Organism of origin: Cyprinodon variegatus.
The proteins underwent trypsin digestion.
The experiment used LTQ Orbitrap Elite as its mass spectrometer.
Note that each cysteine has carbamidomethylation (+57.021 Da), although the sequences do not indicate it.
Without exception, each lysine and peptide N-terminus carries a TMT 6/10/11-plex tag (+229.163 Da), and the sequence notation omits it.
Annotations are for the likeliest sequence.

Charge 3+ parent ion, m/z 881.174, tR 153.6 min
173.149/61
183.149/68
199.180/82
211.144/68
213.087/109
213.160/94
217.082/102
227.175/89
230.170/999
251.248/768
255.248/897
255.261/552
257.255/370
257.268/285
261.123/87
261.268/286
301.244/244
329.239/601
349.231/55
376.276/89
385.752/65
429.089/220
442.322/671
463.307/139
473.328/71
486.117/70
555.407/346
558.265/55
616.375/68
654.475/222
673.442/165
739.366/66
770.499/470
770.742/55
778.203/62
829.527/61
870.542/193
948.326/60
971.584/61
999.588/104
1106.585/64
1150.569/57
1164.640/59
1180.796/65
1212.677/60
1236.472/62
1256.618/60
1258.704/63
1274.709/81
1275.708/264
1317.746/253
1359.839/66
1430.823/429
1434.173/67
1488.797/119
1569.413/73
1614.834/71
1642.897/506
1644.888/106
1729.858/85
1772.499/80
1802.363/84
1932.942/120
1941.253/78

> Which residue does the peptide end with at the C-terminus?
It is lysine (K).

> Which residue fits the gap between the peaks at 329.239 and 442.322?
A residue mass of 113.084, that of leucine or isoleucine (L/I), matches the observed gap of 113.083.

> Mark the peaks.
mz,ion
376.276,y1 +K
463.307,y2 +S
673.442,y4 +PL
770.499,y5 +P
385.752,y5 2+
1317.746,y9
1430.823,y10 +L
1642.897,y12 +PD
329.239,b1 +V
442.322,b2 +L
555.407,b3 +I
654.475,b4 +V
870.542,b6 +TD
999.588,b7 +E
301.244,a1
230.170,intact tag

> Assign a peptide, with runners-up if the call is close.
#1 VLIVTDEPDLPYMRPPLSK | very strong, 99%